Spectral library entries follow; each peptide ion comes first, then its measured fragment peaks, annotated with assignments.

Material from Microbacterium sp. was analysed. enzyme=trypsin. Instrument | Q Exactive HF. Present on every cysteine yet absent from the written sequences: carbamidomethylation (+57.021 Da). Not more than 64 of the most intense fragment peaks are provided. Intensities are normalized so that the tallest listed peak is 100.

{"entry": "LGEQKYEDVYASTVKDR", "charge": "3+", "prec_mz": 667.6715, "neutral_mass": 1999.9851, "mz": [171.076, 171.113, 175.119, 187.071, 198.087, 199.072, 216.099, 302.522, 328.116, 359.030, 398.169, 399.154, 418.240, 428.215, 449.936, 517.308, 618.350, 705.388, 776.427, 805.397, 806.398, 919.495, 939.484, 963.435, 990.523, 1062.523, 1119.551], "intensity": [13, 35, 98, 11, 13, 10, 10, 12, 12, 12, 15, 33, 20, 13, 10, 18, 37, 74, 51, 63, 100, 18, 19, 12, 33, 35, 12], "ann": ["", "b2+", "y1+", "int GE", "", "", "", "", "", "", "", "", "y3+", "b4+", "", "y4+", "y5+", "y6+", "y7+", "", "", "", "y8+", "b8+", "", "b9+", ""]}
P(correct): 99%

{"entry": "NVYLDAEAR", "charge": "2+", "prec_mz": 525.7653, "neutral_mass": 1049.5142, "mz": [74.061, 86.097, 88.040, 110.072, 129.103, 130.065, 136.076, 141.102, 157.133, 159.092, 169.098, 175.119, 183.150, 186.124, 187.145, 212.958, 214.118, 215.138, 246.157, 446.235, 561.261, 671.347, 837.419], "intensity": [25, 100, 5, 44, 15, 7, 14, 8, 5, 6, 9, 17, 8, 59, 7, 6, 21, 6, 6, 6, 7, 5, 27], "ann": ["", "imm L/I", "imm D", "", "", "", "imm Y", "", "", "", "", "y1+", "", "a2+", "", "", "b2+", "", "y2+", "y4+", "y5+", "", "y7+"]}
P(correct): 99%